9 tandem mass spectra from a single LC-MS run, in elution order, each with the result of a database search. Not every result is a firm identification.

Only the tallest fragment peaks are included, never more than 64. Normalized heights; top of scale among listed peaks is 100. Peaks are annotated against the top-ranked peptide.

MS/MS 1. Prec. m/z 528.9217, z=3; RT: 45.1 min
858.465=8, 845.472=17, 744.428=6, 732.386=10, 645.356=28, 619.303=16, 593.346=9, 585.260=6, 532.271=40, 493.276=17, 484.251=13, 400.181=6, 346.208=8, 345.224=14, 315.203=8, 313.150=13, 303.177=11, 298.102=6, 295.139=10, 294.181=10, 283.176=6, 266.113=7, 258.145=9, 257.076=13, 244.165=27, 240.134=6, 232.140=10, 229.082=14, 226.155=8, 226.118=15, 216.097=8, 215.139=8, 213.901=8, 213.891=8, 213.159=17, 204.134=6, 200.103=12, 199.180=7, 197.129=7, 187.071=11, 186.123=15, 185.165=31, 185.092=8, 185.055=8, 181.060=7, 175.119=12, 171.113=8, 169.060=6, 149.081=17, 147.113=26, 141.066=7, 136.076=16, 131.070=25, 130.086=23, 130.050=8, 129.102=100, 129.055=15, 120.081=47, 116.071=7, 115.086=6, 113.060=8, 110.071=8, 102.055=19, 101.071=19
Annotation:
147.113	y1 +K
346.208	y3 +AQ
532.271	y5 +GE
645.356	y6 +L
744.428	y7 +V
858.465	y8 +N
257.076	b2 +(+26.02)-DD
129.102	y1-H2O
130.086	y1-NH3
258.145	y2-NH3
229.082	a2
101.071	immonium Q
102.055	immonium E
Suggested sequence: (+26.02)-DDPSQSANVLGEAQK
Match probability: 0.85
Next best: none close

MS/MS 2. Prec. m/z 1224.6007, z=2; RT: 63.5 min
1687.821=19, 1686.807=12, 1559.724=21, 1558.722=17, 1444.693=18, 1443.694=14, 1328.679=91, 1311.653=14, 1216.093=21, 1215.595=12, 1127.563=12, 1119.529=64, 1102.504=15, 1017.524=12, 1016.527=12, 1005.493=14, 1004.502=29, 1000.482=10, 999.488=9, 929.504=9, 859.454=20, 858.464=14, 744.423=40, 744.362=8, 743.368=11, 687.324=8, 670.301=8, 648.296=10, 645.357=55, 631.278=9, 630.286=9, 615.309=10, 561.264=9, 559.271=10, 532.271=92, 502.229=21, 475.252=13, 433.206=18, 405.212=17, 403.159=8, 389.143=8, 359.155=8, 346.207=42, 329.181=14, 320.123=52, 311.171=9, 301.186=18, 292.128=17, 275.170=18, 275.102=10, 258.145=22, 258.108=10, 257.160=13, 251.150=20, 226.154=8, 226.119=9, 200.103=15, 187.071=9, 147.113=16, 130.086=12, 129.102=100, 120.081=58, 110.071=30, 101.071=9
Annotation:
147.113	y1 +K
275.170	y2 +Q
346.207	y3 +A
475.252	y4 +E
532.271	y5 +G
645.357	y6 +L
744.423	y7 +V
858.464	y8 +N
929.504	y9 +A
1016.527	y10 +S
1328.679	y13 +PSQ
1443.694	y14 +D
1558.722	y15 +D
320.123	b3 +N(+0.98)GF
433.206	b4 +I
561.264	b5 +Q
648.296	b6 +S
1004.502	b9 +LKD
1119.529	b10 +D
129.102	y1-H2O
130.086	y1-NH3
257.160	y2-H2O
258.145	y2-NH3
329.181	y3-NH3
1127.563	y11-NH3
1311.653	y13-NH3
999.488	y19-NH3(2+)
630.286	b6-H2O
743.368	b7-H2O
1102.504	b10-NH3
292.128	a3
405.212	a4
1215.595	precursor-NH3(2+)
187.071	int. GE
200.103	int. AQ
258.108	int. GEA
359.155	int. KDD
101.071	immonium Q
120.081	immonium F
1017.524	y10 isotope
1216.093	precursor-NH3(2+) isotope
1444.693	y14 isotope
1559.724	y15 isotope
Suggested sequence: N(+0.98)GFIQSLKDDPSQSANVLGEAQK isolated at M+1
Match probability: 0.90
Next best: none close

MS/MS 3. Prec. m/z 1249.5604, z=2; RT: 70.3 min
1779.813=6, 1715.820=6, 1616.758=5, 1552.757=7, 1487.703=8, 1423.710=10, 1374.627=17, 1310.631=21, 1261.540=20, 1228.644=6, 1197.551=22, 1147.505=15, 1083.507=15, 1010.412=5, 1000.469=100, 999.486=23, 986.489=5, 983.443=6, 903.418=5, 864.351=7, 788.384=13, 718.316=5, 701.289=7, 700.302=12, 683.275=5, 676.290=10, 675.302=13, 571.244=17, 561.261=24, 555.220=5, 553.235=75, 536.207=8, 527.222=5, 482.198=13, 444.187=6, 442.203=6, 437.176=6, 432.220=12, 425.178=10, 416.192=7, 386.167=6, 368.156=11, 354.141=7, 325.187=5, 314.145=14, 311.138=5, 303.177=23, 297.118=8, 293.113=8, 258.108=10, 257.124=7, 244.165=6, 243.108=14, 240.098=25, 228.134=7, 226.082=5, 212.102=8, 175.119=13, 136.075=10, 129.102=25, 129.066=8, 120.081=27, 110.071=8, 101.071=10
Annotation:
175.119	y1 +R
303.177	y2 +Q
432.220	y3 +E
561.261	y4 +E
675.302	y5 +N
788.384	y6 +L
903.418	y7 +N(+0.98)
1000.469	y8 +P
1147.505	y9 +M(+15.99)
1261.540	y10 +N
1374.627	y11 +L
1487.703	y12 +I
1616.758	y13 +E
1779.813	y14 +Y
258.108	b2 +EQ
386.167	b3 +Q
571.244	b5 +NA
718.316	b6 +F
1010.412	b8 +YE
983.443	y8-NH3
1083.507	y9-CH4SO
1197.551	y10-CH4SO
1310.631	y11-CH4SO
1423.710	y12-CH4SO
1552.757	y13-CH4SO
1715.820	y14-CH4SO
240.098	b2-H2O
368.156	b3-H2O
482.198	b4-H2O
553.235	b5-H2O
700.302	b6-H2O
701.289	b6-NH3
864.351	b7-NH3
228.134	int. LN
243.108	int. QN
257.124	int. QQ
293.113	int. YE
311.138	int. FY
314.145	int. QNA
442.203	int. QQNA
101.071	immonium Q
120.081	immonium F
136.075	immonium Y
Suggested sequence: EQQNAFYEILNM(+15.99)PN(+0.98)LNEEQR isolated at M+1
Match probability: 0.90
Next best: none close

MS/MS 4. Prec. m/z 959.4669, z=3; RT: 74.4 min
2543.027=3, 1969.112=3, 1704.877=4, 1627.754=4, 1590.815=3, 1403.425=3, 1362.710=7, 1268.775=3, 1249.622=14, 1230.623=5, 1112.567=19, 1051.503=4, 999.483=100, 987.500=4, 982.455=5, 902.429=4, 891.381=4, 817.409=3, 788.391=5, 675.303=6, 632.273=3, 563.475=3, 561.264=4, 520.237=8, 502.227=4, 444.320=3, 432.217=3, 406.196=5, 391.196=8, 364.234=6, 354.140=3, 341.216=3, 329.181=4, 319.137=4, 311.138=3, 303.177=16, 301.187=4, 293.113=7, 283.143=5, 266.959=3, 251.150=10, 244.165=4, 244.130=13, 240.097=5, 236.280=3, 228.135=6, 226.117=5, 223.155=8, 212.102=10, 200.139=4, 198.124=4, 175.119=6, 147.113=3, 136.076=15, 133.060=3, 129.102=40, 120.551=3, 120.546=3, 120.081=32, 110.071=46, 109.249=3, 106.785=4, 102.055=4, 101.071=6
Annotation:
175.119	y1 +R
303.177	y2 +Q
432.217	y3 +E
561.264	y4 +E
675.303	y5 +N
788.391	y6 +L
902.429	y7 +N
999.483	y8 +P
1112.567	y9 +L
1249.622	y10 +H
1362.710	y11 +L
391.196	b3 +FN(+0.98)K
520.237	b4 +E
891.381	b7 +QQN(+0.98)
1627.754	b13
982.455	y8-NH3
502.227	b4-H2O
200.139	int. NL-CO
212.102	int. PN
223.155	int. LH-CO
228.135	int. NL
244.130	int. N(+0.98)K
251.150	int. LH
283.143	int. FY-CO
293.113	int. YE
311.138	int. FY
364.234	int. ILH
406.196	int. YEI
101.071	immonium Q
102.055	immonium E
110.071	immonium H
120.081	immonium F
136.076	immonium Y
Suggested sequence: FN(+0.98)KEQQN(+0.98)AFYEILHLPNLNEEQR
Match probability: 0.65
Next best: FN(+0.98)KEQQ(+0.98)NAFYEILHLPNLNEEQR [0.20]; FN(+0.98)KEQ(+0.98)QNAFYEILHLPNLNEEQR [0.10]

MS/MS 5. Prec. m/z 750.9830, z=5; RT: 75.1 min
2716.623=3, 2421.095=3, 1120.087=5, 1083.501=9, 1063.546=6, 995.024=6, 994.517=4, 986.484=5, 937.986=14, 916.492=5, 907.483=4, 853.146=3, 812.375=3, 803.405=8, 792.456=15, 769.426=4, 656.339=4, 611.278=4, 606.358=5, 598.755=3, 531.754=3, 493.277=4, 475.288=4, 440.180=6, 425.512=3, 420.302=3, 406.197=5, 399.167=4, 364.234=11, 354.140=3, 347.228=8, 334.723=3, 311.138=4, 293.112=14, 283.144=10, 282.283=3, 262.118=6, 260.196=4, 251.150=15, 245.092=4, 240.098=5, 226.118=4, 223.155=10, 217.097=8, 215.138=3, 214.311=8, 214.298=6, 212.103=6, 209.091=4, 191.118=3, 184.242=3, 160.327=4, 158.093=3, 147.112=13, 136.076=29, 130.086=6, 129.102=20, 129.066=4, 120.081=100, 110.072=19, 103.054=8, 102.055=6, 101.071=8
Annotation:
147.112	y1 +K
260.196	y2 +L
347.228	y3 +S
475.288	y4 +Q
792.456	y7 +GFI
907.483	y8 +N(+0.98)
995.024	y17(2+)
1063.546	y18(2+) +H
1120.087	y19(2+) +L
262.118	b2 +FN
129.102	y1-H2O
130.086	y1-NH3
245.092	b2-NH3
215.138	int. LT
223.155	int. LH-CO
251.150	int. LH
283.144	int. FY-CO
293.112	int. YE
311.138	int. FY
364.234	int. ILH
406.197	int. YEI
440.180	int. FYE
493.277	int. EILH
101.071	immonium Q
102.055	immonium E
110.072	immonium H
120.081	immonium F
136.076	immonium Y
Suggested sequence: FNKEQQNAFYEILHLPN(+0.98)LTEEQRN(+0.98)GFIQSLK
Match probability: 0.15
Next best: FNKEQQNAFYEILHLPNLTEEQRN(+0.98)GFIQSLK isolated at M+1 [0.15]; FNKEQQNAFYEILHLPNLTEEQ(+0.98)RN(+0.98)GFIQSLK [0.10]

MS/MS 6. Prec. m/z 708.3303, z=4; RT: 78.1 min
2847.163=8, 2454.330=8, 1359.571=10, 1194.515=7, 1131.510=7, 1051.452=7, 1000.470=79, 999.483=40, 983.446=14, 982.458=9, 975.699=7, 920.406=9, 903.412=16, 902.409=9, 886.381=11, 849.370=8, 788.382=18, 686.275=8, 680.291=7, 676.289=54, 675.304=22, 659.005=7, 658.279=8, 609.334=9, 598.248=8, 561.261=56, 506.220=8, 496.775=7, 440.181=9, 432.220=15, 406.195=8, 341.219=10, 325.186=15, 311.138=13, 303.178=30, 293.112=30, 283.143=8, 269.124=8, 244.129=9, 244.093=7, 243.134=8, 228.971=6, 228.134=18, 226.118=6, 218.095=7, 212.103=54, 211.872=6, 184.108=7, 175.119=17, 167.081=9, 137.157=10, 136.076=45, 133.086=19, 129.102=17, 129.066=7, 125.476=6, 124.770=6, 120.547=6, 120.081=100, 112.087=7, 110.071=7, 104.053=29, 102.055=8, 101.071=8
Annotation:
175.119	y1 +R
303.178	y2 +Q
432.220	y3 +E
561.261	y4 +E
675.304	y5 +N
788.382	y6 +L
903.412	y7 +N(+0.98)
1000.470	y8 +P
1131.510	y9 +M
506.220	b4
849.370	b7 +QQS
920.406	b8 +A
1359.571	b11 +FYE
680.291	b11(2+)
658.279	y5-NH3
886.381	y7-NH3
982.458	y8-H2O
983.446	y8-NH3
902.409	b8-H2O
228.134	int. LN
243.134	int. EI
244.093	int. DQ
244.129	int. N(+0.98)K
283.143	int. FY-CO
293.112	int. YE
311.138	int. FY
341.219	int. ILN
406.195	int. YEI
440.181	int. FYE
101.071	immonium Q
102.055	immonium E
104.053	immonium M
112.087	immonium R-NH3
120.081	immonium F
136.076	immonium Y
Suggested sequence: FN(+0.98)KDQQSAFYEILNMPN(+0.98)LNEEQR
Match probability: 0.80
Next best: FN(+0.98)KDQQSAFYEILNMPNLN(+0.98)EEQR [0.10]

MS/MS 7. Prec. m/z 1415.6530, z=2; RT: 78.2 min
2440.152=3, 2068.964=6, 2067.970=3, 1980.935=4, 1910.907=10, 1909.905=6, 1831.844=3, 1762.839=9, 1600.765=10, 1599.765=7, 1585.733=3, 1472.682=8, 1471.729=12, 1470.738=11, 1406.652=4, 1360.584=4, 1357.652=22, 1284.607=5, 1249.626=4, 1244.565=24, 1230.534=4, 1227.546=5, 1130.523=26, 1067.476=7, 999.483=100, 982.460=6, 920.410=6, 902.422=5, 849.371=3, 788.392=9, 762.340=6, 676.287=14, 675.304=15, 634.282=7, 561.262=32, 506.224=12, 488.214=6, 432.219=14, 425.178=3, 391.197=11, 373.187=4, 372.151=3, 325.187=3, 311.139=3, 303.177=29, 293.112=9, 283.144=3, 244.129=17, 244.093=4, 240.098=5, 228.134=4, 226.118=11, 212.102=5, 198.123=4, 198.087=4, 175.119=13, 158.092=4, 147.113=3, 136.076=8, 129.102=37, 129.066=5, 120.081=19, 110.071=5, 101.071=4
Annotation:
175.119	y1 +R
303.177	y2 +Q
432.219	y3 +E
561.262	y4 +E
675.304	y5 +N
788.392	y6 +L
999.483	y8 +PN
1130.523	y9 +M
1244.565	y10 +N
1357.652	y11 +L
1470.738	y12 +I
1599.765	y13 +E
1762.839	y14 +Y
1909.905	y15 +F
1980.935	y16 +A
2067.970	y17 +S
391.197	b3 +FN(+0.98)K
506.224	b4 +D
634.282	b5 +Q
762.340	b6 +Q
849.371	b7 +S
920.410	b8 +A
1067.476	b9 +F
1230.534	b10 +Y
158.092	y1-NH3
982.460	y8-NH3
1227.546	y10-NH3
373.187	b3-H2O
488.214	b4-H2O
1406.652	precursor-NH3(2+)
212.102	int. PN
228.134	int. LN
244.093	int. DQ
244.129	int. N(+0.98)K
283.144	int. FY-CO
293.112	int. YE
311.139	int. FY
325.187	int. PNL
372.151	int. DQQ
101.071	immonium Q
120.081	immonium F
136.076	immonium Y
1471.729	y12 isotope
1600.765	y13 isotope
1910.907	y15 isotope
2068.964	y17 isotope
Suggested sequence: FN(+0.98)KDQQSAFYEILNMPNLNEEQR isolated at M+1
Match probability: 0.90
Next best: none close

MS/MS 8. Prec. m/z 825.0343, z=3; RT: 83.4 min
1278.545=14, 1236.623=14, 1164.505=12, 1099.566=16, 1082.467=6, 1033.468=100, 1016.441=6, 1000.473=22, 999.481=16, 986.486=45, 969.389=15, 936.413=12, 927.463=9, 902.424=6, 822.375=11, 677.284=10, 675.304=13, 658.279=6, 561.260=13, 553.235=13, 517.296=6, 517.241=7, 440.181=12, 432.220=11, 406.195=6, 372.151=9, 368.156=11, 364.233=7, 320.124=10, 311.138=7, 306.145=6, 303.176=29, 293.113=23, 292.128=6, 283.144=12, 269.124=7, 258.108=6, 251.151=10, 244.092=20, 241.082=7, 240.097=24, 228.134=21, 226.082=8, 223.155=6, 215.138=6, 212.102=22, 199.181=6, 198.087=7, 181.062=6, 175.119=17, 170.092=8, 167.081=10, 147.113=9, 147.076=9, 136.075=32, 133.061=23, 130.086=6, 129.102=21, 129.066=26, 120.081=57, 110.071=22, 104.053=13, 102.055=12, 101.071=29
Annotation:
175.119	y1 +R
303.176	y2 +Q
432.220	y3 +E
561.260	y4 +E
675.304	y5 +N
822.375	y6 +F
936.413	y7 +N
1033.468	y8 +P
517.241	y8(2+)
1164.505	y9 +M
1278.545	y10 +N
244.092	b2 +DQ
372.151	b3 +Q
677.284	b6 +SAF
969.389	b8 +YE
1082.467	b9 +I
658.279	y5-NH3
1016.441	y8-NH3
226.082	b2-H2O
212.102	int. PN
228.134	int. LN
240.097	int. EQ-H2O
258.108	int. EQ
283.144	int. FY-CO
293.113	int. YE
306.145	int. SAF
311.138	int. FY
406.195	int. YEI
440.181	int. FYE
101.071	immonium Q
102.055	immonium E
104.053	immonium M
120.081	immonium F
136.075	immonium Y
Suggested sequence: DQQSAFYEILNMPNFNEEQR
Match probability: 0.75
Next best: none close

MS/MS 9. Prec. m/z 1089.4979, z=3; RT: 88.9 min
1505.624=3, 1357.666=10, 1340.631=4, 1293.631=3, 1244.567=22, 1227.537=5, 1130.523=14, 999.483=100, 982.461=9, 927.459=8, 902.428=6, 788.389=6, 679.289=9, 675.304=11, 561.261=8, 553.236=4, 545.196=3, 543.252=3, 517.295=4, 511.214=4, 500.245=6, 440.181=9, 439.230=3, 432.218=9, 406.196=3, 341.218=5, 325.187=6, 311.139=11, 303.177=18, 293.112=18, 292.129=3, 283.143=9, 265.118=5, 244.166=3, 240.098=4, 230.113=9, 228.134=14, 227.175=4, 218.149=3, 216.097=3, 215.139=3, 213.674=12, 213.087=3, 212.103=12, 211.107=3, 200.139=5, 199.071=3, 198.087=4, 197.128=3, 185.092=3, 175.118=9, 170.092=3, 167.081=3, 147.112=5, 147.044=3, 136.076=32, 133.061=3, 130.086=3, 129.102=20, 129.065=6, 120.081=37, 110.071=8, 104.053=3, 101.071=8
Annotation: no ion series assigned
Suggested sequence: none found

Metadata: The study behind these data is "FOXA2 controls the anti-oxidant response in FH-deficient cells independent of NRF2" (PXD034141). The sample was obtained from Mus musculus. Sample conditions: strain: Fh1fl/fl cell line; material: cells; genotype: wild type (Fh1 floxed); treatment: normal IgG pull-down; time: 48 hours culture; extract: RIME immunoprecipitation, on-bead tryptic digest. Digestion protease: trypsin. Precursors were fragmented using HCD; instrument: Q Exactive HF.